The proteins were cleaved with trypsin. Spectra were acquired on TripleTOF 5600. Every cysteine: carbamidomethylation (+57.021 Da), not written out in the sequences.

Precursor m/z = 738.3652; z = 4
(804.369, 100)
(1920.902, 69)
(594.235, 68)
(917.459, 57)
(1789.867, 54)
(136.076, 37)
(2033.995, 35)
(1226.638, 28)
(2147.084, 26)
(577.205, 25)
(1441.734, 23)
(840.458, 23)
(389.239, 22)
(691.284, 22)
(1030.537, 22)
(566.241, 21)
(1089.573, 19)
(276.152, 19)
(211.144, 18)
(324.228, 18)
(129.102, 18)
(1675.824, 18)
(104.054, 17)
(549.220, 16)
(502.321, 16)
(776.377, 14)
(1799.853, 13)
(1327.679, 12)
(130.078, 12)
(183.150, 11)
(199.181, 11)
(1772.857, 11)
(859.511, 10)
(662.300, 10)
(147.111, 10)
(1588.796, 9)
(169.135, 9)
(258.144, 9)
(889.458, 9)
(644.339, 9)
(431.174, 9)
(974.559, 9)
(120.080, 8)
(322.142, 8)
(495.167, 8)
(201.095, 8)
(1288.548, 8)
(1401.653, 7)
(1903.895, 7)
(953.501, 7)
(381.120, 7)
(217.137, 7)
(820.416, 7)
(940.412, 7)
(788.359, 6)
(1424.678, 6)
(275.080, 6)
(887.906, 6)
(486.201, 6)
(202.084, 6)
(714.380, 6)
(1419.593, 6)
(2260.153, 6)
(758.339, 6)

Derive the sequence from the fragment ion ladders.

Converting the precursor at m/z 738.3652 (4+) to neutral mass gives 2949.432 Da.

We read the y series from the C-terminus, starting from water plus a proton (19.018):
y1 147.111: +128.093 = K
y2 276.152: +129.041 = E
y3 389.239: +113.087 = L/I
y4 502.321: +113.082 = L/I
y ion 859.511: +357.190 = an unassigned stretch
y ion 1089.573: +230.062 = tentatively D + D
y ion 1226.638: +137.065 = H
y ion 1327.679: +101.041 = T
y ion 1441.734: +114.055 = N
y ion 1588.796: +147.062 = F
y ion 1675.824: +87.028 = S
y ion 1789.867: +114.043 = N
y ion 1920.902: +131.035 = M
y ion 2033.995: +113.093 = L/I
y ion 2147.084: +113.089 = L/I
y ion 2260.153: +113.069 = L/I
From the final y ion to the whole peptide (MH+): 690.29 = an unassigned stretch

b ladder, starting at 1.007 for a proton, read from the N-terminus:
b ion 381.120: +380.113 = an unassigned stretch
b ion 495.167: +114.047 = N
b ion 594.235: +99.068 = V
b ion 691.284: +97.049 = P
b ion 804.369: +113.085 = L/I
b ion 917.459: +113.090 = L/I
b ion 1030.537: +113.078 = L/I

That gives <gap 380.113>NVPLLLMNSFNTH<gap 230.062><gap 357.190>LLEK; these steps do not settle the rest. Each L may be isoleucine.

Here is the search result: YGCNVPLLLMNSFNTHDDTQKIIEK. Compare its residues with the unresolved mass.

YGC(cam) weighs 380.115, for the gap of 380.113.
DD weighs 230.054, for the gap of 230.062.
TQK weighs 357.201, for the gap of 357.190.
The whole peptide comes to 2949.436 Da, against 2949.432 measured.

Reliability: very strong
Fragment annotation:
104.054 M immonium
120.080 F immonium
129.102 y1-H2O
136.076 Y immonium
147.111 y1
183.150 internal PL-CO
202.084 internal NS
211.144 internal PL
258.144 y2-H2O
275.080 internal CN
276.152 y2
324.228 internal PLL
381.120 b3
389.239 y3
495.167 b4
502.321 y4
566.241 a5
577.205 b5-NH3
594.235 b5
691.284 b6
776.377 a7
804.369 b7
859.511 y7
889.458 a8
917.459 b8
974.559 y8
1030.537 b9
1089.573 y9
1226.638 y10
1327.679 y11
1424.678 y12-NH3
1441.734 y12
1588.796 y13
1675.824 y14
1772.857 y15-NH3
1789.867 y15
1903.895 y16-NH3
1920.902 y16
2033.995 y17
2147.084 y18
2260.153 y19